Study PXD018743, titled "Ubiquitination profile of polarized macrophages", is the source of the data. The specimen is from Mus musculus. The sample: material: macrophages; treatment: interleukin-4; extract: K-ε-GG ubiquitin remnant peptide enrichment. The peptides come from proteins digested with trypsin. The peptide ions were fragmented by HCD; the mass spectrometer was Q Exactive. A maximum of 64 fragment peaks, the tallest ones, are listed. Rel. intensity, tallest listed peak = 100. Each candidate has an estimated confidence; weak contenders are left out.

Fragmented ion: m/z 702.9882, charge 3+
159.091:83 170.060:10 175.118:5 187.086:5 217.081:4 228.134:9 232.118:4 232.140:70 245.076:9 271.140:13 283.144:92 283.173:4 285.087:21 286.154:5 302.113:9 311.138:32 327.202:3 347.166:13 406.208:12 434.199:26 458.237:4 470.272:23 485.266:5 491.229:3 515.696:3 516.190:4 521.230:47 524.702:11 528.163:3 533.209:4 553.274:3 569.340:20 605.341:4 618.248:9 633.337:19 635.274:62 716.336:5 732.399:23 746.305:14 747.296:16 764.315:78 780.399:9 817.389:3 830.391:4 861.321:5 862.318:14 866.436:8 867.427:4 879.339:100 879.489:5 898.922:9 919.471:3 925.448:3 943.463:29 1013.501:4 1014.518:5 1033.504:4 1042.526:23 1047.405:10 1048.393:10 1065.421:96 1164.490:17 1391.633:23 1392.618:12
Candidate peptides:
1. YFYK(gg)GGLVWDENSSDGR (near certain)
Chemical formula: C94H131N25O31
Calculated mass: 2105.9443 Da
Precursor error: -0.7 ppm
Intensity explained: 81%
Backbone bonds with an ion: 14 of 16
Protein: Dual specificity protein kinase CLK3 (Clk3, O35492)
Organism: Mus musculus
Observed mass: 2105.943 Da
Residues the ladder does not order: Y1-F2
Peaks accounted for:
y8	879.339
y9	1065.421
a2	283.144
W immonium	159.091
y7	764.315
y2	232.140
y6	635.274
y5	521.230
b2	311.138
b7	943.463
y4	434.199
b8	1042.526
int K(gg)GGL	470.272
y10	1164.490
y7-NH3	747.296
y8-NH3	862.318
y7-H2O	746.305
y3	347.166
int YK(gg)	406.208
y9-NH3++	524.702
y9-NH3	1048.393
y9-H2O	1047.405
y6-NH3	618.248
y15++	898.922
int WD	302.113
int GGL	228.134
int DE	245.076
b4	716.336
int VW	286.154
y1	175.118
y8-H2O	861.321
int DE-CO	217.081
b6	830.391
y9++	533.209
int FYK(gg)	553.274
y14++	817.389
b7-H2O	925.448
int GGLV	327.202